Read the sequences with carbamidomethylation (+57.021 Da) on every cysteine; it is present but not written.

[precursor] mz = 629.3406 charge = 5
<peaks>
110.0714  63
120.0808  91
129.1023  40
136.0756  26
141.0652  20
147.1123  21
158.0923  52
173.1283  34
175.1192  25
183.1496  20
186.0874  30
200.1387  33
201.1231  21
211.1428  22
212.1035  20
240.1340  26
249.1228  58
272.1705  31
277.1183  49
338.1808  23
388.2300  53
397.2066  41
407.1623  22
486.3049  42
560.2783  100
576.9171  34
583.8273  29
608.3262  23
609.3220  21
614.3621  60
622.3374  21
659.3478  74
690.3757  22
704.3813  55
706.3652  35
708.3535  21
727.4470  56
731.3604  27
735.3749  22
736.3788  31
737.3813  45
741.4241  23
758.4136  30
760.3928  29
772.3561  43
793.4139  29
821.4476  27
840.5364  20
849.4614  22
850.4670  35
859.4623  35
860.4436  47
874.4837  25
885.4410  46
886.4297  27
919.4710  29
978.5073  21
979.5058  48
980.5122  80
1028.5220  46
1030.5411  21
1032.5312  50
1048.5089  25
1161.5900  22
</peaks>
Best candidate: NATVHPGLELPLM(+15.99)MAKEKPPITVVGDVGGR
Assignment confidence: tentative, 45%
Alternatives: NATVHPGLELPLMM(+15.99)AKEKPPITVVGDVGGR [tentative, 45%]
Protein: Phosphoribosyl pyrophosphate synthase-associated protein 1 (PRPSAP1, Q14558)
Assignments (first sequence): 175.1192 [y1], 388.2300 [y4], 560.2783 [y6], 659.3478 [y7], 758.4136 [y8], 859.4623 [y9], 583.8273 [y12²⁺], 704.3813 [y20³⁺], 186.0874 [b2], 919.4710 [b9], 860.4436 [b16²⁺], 980.5122 [b18-NH3²⁺], 158.0923 [a2], 338.1808 [TVH internal], 397.2066 [PGLE internal], 110.0714 [H immonium]

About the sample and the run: The sample was taken from Homo sapiens. Cleaved with trypsin. The fragments were produced by HCD.